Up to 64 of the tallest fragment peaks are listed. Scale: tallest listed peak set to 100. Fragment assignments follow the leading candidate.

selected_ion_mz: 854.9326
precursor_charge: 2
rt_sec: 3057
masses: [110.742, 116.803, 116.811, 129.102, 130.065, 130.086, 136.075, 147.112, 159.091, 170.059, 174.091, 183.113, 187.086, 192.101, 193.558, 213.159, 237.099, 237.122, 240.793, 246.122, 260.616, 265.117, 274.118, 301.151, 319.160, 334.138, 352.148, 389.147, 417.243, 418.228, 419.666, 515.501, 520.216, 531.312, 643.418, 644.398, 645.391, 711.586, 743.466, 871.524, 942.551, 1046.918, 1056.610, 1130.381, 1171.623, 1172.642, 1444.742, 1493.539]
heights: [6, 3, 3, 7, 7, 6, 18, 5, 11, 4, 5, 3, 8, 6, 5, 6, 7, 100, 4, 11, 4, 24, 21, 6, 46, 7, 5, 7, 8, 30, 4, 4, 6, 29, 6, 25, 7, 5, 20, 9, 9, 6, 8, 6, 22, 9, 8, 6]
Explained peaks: 129.102 = y1-18 | 130.086 = y1-17 | 136.075 = immonium Y | 147.112 = y1 | 159.091 = immonium W | 213.159 = int. VL | 237.122 = a2 | 246.122 = int. SW-28 | 265.117 = b2 | 274.118 = int. SW | 301.151 = y3-18 | 319.160 = y3 | 334.138 = b3-18 | 352.148 = b3 | 389.147 = int. SWD | 418.228 = y4 | 520.216 = b4-18 | 531.312 = y5 | 644.398 = y6 | 743.466 = y7 | 871.524 = y8 | 942.551 = y9 | 1056.610 = y10 | 1171.623 = y11 | 1444.742 = y13
Sequence: TYSWDNAQVLLVGN(+0.98)K [about even] / TYSWDNAQVILVGN(+0.98)K [about even]
Mass alone cannot separate the I and L versions.

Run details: Material from Homo sapiens was analysed. enzyme=trypsin. MS/MS fragmentation: HCD.